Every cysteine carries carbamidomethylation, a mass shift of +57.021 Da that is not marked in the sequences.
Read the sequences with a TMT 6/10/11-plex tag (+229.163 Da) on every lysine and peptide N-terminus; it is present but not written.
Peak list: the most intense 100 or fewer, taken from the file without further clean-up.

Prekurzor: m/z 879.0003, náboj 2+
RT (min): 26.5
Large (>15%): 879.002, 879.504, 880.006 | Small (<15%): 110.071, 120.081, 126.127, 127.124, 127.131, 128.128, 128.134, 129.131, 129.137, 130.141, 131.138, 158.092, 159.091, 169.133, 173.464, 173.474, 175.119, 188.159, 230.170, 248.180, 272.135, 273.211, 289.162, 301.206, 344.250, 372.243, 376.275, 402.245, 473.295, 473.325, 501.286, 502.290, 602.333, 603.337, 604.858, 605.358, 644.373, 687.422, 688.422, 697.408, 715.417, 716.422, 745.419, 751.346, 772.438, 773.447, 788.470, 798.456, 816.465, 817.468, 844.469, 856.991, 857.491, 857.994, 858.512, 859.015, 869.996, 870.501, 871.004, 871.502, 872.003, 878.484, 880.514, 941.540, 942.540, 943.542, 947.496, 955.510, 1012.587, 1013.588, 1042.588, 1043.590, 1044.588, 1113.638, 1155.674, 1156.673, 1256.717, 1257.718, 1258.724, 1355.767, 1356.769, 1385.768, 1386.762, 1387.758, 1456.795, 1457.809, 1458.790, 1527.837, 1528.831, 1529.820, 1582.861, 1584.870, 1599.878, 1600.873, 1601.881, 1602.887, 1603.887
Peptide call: AAETLTPVTLELGGR - firm
Modifications: only the fixed ones
Monoisotopic mass: 1755.9934 Da
Error: -4.2 ppm
Matched intensity: 86%
Bonds covered: 11 of 14
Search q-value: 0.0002
Source protein: Aldehyde dehydrogenase (CTHT_0045070, G0S999)
Species: Chaetomium thermophilum
Neutral mass: 1755.986 Da
Residues whose order the peaks leave open: P7-V8, L10-E11
Annotation: 126.13 (reporter); 127.12 (reporter); 127.13 (reporter); 128.13 (reporter); 128.13 (reporter); 129.13 (reporter); 129.14 (reporter); 130.14 (reporter); 131.14 (reporter); 158.09 (y1-NH3); 175.12 (y1); 230.17 (intact tag); 272.14 (y3-NH3); 273.21 (a1); 289.16 (y3); 301.21 (b1); 344.25 (a2); 372.24 (b2); 402.25 (y4); 473.30 (a3); 501.29 (b3); 502.29 (b3 M+1); 602.33 (b4); 603.34 (b4 M+1); 644.37 (y6); 687.42 (a5); 688.42 (a5 M+1); 697.41 (b5-H2O); 715.42 (b5); 716.42 (b5 M+1); 745.42 (y7); 788.47 (a6); 798.46 (b6-H2O); 816.47 (b6); 817.47 (b6 M+1); 870.00 (p-H2O++); 870.50 (p-H2O++ M+1); 871.00 (p-H2O++ M+2); 871.50 (p-H2O++ M+3); 879.00 (p++); 879.50 (p++ M+1); 880.01 (p++ M+2); 880.51 (p++ M+3); 941.54 (y9); 942.54 (y9 M+1); 943.54 (y9 M+2); 1012.59 (b8); 1013.59 (b8 M+1); 1042.59 (y10); 1043.59 (y10 M+1); 1044.59 (y10 M+2); 1113.64 (b9); 1155.67 (y11); 1156.67 (y11 M+1); 1256.72 (y12); 1257.72 (y12 M+1); 1258.72 (y12 M+2); 1355.77 (b11); 1356.77 (b11 M+1); 1385.77 (y13); 1386.76 (y13 M+1); 1387.76 (y13 M+2); 1456.80 (y14); 1457.81 (y14 M+1)

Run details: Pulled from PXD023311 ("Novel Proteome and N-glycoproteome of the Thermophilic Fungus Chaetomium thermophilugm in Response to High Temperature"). The analysed material came from Thermochaetoides thermophila. The sample: strain: CGMCC 3.17990; material: mycelium; medium: CCM medium; time: 3 days growth; temperature: 30, 50 and 55 °C mixed in one TMT set; fraction: 3. The proteins were cleaved with trypsin. These are HCD spectra acquired on Q Exactive Plus.